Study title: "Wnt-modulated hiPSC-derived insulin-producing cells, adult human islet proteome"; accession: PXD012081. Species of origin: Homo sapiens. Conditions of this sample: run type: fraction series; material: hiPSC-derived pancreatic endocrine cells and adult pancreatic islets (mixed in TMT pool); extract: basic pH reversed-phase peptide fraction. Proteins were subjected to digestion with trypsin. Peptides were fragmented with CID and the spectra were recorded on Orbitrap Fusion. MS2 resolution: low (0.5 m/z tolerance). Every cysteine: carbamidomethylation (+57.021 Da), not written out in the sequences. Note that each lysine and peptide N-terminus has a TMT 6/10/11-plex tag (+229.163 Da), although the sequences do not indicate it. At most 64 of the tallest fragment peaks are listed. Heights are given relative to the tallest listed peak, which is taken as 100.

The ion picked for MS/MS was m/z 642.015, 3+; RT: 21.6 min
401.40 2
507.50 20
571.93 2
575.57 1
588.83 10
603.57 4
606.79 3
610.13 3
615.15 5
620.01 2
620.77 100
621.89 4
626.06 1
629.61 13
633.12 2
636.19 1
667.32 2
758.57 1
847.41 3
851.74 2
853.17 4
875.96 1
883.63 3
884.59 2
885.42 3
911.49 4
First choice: DVKPDEDM(+15.99)SGK
Confidence: 90%
Other contenders: none in contention
Modified residues: oxidation on M8
Monoisotopic mass: 1923.0228 Da
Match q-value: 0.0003
Taxon: Homo sapiens
Precursor neutral mass: 1923.023 Da
Labelled peaks: {"b5++": 507.50, "b6++": 571.93, "b7-H2O++ or b7-NH3++": 620.77, "b7++": 629.61, "y4": 667.32, "y6": 911.49}